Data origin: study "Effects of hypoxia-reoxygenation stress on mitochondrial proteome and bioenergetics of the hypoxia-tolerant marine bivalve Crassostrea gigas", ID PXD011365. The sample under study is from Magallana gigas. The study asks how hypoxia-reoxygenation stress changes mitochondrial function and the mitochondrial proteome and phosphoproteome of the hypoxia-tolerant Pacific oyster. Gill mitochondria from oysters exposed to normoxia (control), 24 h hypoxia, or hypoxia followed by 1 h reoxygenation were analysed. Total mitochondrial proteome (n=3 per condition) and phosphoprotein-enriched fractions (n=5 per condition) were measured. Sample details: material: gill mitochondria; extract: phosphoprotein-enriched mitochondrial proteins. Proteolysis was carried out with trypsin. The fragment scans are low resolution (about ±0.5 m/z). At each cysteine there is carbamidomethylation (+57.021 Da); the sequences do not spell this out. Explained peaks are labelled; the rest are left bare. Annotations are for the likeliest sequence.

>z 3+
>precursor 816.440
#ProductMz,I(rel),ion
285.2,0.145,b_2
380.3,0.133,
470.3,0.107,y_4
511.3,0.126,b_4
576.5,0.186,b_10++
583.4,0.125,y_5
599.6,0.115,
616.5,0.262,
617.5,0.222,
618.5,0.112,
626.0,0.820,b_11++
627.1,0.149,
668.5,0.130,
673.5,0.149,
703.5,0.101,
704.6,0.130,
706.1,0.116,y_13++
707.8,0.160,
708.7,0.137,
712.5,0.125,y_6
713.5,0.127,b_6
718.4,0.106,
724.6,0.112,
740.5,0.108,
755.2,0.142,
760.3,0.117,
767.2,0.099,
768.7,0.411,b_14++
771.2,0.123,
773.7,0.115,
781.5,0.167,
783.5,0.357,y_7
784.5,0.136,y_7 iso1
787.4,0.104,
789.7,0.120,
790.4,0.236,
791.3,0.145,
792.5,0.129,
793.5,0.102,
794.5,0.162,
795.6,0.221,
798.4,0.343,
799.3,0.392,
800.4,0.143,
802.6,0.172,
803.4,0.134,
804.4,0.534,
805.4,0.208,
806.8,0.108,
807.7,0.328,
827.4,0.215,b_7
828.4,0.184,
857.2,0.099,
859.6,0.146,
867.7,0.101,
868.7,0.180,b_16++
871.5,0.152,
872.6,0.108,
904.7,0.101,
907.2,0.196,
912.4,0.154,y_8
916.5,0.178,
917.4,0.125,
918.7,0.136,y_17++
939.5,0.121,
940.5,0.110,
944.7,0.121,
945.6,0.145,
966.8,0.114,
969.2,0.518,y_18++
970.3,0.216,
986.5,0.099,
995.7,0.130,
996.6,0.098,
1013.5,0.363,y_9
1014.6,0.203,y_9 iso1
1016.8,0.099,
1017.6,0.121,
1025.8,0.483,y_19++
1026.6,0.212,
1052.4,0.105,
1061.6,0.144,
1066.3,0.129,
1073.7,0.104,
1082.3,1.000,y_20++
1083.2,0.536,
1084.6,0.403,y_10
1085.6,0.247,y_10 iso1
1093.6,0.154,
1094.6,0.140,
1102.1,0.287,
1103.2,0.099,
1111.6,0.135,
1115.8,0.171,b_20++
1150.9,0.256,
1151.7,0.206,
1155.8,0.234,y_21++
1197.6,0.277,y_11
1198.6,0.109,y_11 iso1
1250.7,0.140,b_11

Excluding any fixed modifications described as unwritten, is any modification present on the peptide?
The answer is no.

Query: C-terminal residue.
K, lysine.

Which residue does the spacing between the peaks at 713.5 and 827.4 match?
For a gap of 113.9, the match is asparagine (N), with residue mass 114.0.

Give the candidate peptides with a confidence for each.
HFLITTNPLNVLATEAELDHAK 0.90